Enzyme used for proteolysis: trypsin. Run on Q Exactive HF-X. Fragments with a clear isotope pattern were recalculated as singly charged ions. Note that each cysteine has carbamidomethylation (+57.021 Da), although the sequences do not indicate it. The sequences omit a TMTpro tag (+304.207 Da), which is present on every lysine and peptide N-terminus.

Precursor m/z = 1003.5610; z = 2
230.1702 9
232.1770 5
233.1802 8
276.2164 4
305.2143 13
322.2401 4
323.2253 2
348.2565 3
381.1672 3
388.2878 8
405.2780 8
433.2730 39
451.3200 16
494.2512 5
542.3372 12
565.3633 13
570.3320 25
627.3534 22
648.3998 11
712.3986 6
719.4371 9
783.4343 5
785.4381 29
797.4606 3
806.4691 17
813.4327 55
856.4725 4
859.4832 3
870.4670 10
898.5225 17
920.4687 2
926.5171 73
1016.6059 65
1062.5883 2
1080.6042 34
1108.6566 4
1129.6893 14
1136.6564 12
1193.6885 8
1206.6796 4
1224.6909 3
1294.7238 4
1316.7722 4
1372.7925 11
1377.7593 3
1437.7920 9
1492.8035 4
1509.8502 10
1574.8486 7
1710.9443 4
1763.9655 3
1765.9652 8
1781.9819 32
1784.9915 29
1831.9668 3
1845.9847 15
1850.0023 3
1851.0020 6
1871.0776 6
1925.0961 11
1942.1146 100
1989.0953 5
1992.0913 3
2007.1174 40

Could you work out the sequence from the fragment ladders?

From precursor m/z 1003.5610 and charge 2+, the neutral mass comes to 2005.107 Da.

Take water plus a proton (19.018) as the start and read the y series from the C-terminus:
y1 451.3200: +432.3022 = K(+304.21)
y2 565.3633: +114.0433 = N
y3 712.3986: +147.0353 = M(+15.99)
y4 783.4343: +71.0357 = A
y5 870.4670: +87.0327 = S
y7 1080.6042: +210.1372 = a gap (could be L/I + P, in either order)
y8 1193.6885: +113.0843 = L/I
Delta (MH+ - last y): 812.43 = an unresolved gap

b ladder, read from the N-terminal end, beginning with a proton (1.007):
b1 433.2730: +432.2657 = Q with the terminal +304.21
b2 570.3320: +137.0590 = H
b3 627.3534: +57.0214 = G
b4 813.4327: +186.0793 = W
b5 926.5171: +113.0844 = L/I
b7 1136.6564: +210.1393 = a gap (could be L/I + P, in either order)
b9 1294.7238: +158.0674 = a gap (could be A + S, or G + T, in either order)
The last b ion falls 693.38 short of MH+ minus water, which corresponds to an unresolved gap

Sequence with mass gaps: QHGWL<gap 210.1393>SAM(ox)NK. Each L may be isoleucine.

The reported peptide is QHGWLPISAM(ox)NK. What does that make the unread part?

210.1393 = PI (calculated 210.137)
Total: 2005.106 Da calculated, 2005.107 Da from the precursor.

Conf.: 0.99
Matched peaks: 926.5171 = b5, 1016.6059 = y7-CH4SO, 813.4327 = b4, 433.2730 = b1, 1080.6042 = y7, 785.4381 = a4, 570.3320 = b2, 627.3534 = b3, 806.4691 = y5-CH4SO, 898.5225 = a5, 451.3200 = y1, 1129.6893 = y8-CH4SO, 305.2143 = tag ion, 565.3633 = y2, 542.3372 = a2, 1136.6564 = b7, 648.3998 = y3-CH4SO, 1372.7925 = y10-CH4SO, 1509.8502 = y11-CH4SO, 870.4670 = y5, 719.4371 = y4-CH4SO, 405.2780 = a1, 1193.6885 = y8, 712.3986 = y3, 783.4343 = y4, 494.2512 = int. HGWL, 1294.7238 = b9, 1108.6566 = a7, 381.1672 = int. HGW, 1377.7593 = b10-CH4SO, 1062.5883 = y7-H2O